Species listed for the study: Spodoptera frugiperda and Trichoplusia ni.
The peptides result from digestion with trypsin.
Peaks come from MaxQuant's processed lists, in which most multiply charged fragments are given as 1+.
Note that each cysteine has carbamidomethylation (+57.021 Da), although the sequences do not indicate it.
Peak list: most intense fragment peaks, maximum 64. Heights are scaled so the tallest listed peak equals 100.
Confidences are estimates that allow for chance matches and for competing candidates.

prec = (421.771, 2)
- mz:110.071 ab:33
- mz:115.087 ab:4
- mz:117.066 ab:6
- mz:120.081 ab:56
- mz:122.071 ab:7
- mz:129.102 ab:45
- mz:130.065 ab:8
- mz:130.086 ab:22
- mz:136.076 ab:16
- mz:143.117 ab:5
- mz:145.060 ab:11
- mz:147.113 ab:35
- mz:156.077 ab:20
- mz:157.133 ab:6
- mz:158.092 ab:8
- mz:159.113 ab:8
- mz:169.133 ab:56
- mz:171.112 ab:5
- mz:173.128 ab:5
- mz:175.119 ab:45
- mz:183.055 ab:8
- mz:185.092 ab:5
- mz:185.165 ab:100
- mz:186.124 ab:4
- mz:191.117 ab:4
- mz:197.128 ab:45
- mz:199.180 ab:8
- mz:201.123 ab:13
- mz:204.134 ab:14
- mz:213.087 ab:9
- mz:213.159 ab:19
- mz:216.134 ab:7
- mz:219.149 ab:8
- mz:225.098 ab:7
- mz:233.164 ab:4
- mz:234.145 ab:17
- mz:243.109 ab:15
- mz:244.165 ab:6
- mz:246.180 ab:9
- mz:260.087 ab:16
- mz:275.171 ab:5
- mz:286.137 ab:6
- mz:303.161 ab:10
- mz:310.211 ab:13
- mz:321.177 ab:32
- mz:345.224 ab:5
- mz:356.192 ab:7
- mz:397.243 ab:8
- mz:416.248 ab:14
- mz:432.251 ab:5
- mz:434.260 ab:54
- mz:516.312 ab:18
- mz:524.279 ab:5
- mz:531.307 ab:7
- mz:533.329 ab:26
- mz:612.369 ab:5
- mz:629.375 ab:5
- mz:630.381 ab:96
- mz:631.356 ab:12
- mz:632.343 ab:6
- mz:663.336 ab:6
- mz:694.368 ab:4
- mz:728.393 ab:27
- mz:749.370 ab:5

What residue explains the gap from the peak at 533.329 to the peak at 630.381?
Subtraction gives 97.052, which matches the residue mass of proline (P) (97.053).

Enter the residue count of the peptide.
8 amino acid residues.

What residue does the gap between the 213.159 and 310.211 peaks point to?
The step is 97.052; proline (P) has residue mass 97.053 and matches it.

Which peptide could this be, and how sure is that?
1. LVPVLSSK | high, 99%

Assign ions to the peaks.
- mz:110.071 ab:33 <?>
- mz:115.087 ab:4 <?>
- mz:117.066 ab:6 <?>
- mz:120.081 ab:56 <?>
- mz:122.071 ab:7 <?>
- mz:129.102 ab:45 <y1-H2O>
- mz:130.065 ab:8 <?>
- mz:130.086 ab:22 <y1-NH3>
- mz:136.076 ab:16 <?>
- mz:143.117 ab:5 <?>
- mz:145.060 ab:11 <?>
- mz:147.113 ab:35 <y1>
- mz:156.077 ab:20 <?>
- mz:157.133 ab:6 <?>
- mz:158.092 ab:8 <?>
- mz:159.113 ab:8 <?>
- mz:169.133 ab:56 <int VP-CO>
- mz:171.112 ab:5 <?>
- mz:173.128 ab:5 <int LS-CO>
- mz:175.119 ab:45 <?>
- mz:183.055 ab:8 <?>
- mz:185.092 ab:5 <?>
- mz:185.165 ab:100 <a2>
- mz:186.124 ab:4 <?>
- mz:191.117 ab:4 <?>
- mz:197.128 ab:45 <int VP>
- mz:199.180 ab:8 <?>
- mz:201.123 ab:13 <int LS>
- mz:204.134 ab:14 <?>
- mz:213.087 ab:9 <?>
- mz:213.159 ab:19 <b2>
- mz:216.134 ab:7 <y2-H2O>
- mz:219.149 ab:8 <?>
- mz:225.098 ab:7 <?>
- mz:233.164 ab:4 <?>
- mz:234.145 ab:17 <y2>
- mz:243.109 ab:15 <?>
- mz:244.165 ab:6 <?>
- mz:246.180 ab:9 <?>
- mz:260.087 ab:16 <?>
- mz:275.171 ab:5 <?>
- mz:286.137 ab:6 <?>
- mz:303.161 ab:10 <?>
- mz:310.211 ab:13 <b3>
- mz:321.177 ab:32 <y3>
- mz:345.224 ab:5 <?>
- mz:356.192 ab:7 <?>
- mz:397.243 ab:8 <int PVLS>
- mz:416.248 ab:14 <y4-H2O>
- mz:432.251 ab:5 <?>
- mz:434.260 ab:54 <y4>
- mz:516.312 ab:18 <?>
- mz:524.279 ab:5 <?>
- mz:531.307 ab:7 <?>
- mz:533.329 ab:26 <y5>
- mz:612.369 ab:5 <y6-H2O>
- mz:629.375 ab:5 <?>
- mz:630.381 ab:96 <y6>
- mz:631.356 ab:12 <?>
- mz:632.343 ab:6 <?>
- mz:663.336 ab:6 <?>
- mz:694.368 ab:4 <?>
- mz:728.393 ab:27 <?>
- mz:749.370 ab:5 <?>